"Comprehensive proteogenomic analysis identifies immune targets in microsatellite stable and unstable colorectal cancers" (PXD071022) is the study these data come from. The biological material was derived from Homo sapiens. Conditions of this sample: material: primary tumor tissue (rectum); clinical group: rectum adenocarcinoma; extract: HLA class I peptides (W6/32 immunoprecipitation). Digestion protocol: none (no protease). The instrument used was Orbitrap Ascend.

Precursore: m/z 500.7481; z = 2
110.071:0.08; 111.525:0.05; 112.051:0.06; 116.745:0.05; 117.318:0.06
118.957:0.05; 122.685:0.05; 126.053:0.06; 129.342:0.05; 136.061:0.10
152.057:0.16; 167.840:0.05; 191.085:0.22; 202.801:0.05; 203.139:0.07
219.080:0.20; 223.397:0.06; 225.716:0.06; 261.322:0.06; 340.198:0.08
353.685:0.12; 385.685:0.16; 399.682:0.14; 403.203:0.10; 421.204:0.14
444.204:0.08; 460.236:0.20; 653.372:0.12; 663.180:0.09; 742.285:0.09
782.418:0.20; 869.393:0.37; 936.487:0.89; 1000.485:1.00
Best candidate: M(+15.99)AEGKQHAL (0.98)
Mods: oxidation on M1
Elemental formula: C41H69N13O14S
Calculated mass: 999.4808 Da
Error: +0.9 ppm
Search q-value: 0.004
From protein: Malignant T-cell-amplified sequence 1 (MCTS1, Q9ULC4)
Protein positions: 135-143
Organism: Homo sapiens
Observed mass: 999.482 Da
Order taken from the database: M1-A2, G4-Q6
Peaks accounted for: 110.071 -> immonium H, 191.085 -> a2, 203.139 -> y2, 219.080 -> b2, 340.198 -> y3, 399.682 -> b7^2, 653.372 -> y6, 782.418 -> y7, 869.393 -> b8, 1000.485 -> prec